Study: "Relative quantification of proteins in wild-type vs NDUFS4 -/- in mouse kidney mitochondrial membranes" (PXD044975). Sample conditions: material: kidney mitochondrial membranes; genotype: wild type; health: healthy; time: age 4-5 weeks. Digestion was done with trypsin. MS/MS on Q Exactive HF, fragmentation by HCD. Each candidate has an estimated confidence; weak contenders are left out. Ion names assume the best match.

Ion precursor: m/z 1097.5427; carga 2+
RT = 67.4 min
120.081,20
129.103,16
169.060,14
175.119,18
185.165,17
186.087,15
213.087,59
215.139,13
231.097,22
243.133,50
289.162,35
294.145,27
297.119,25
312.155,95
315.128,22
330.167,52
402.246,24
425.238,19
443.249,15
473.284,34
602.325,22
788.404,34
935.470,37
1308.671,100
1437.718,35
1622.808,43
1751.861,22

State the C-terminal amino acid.
It is arginine (R).

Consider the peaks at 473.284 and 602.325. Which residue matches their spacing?
Gap of 129.041 observed, consistent with residue mass 129.043 for glutamate (E).

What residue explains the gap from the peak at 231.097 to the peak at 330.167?
The gap amounts to 99.070; the matching residue is valine (V) at residue mass 99.068.

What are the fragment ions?
120.081,imm(F)
175.119,y1
186.087,internal GQ
213.087,b2-18
215.139,internal LE-28
231.097,b2
243.133,internal LE
289.162,y3
297.119,internal EGQ-18
312.155,b3-18
315.128,internal EGQ
330.167,b3
402.246,y4
425.238,b4-18
443.249,b4
473.284,y5
602.325,y6
788.404,y7
935.470,y8
1308.671,y11
1437.718,y12
1622.808,y14

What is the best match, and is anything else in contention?
#1 ETVLEGQEPLYFWEALGGR - 0.99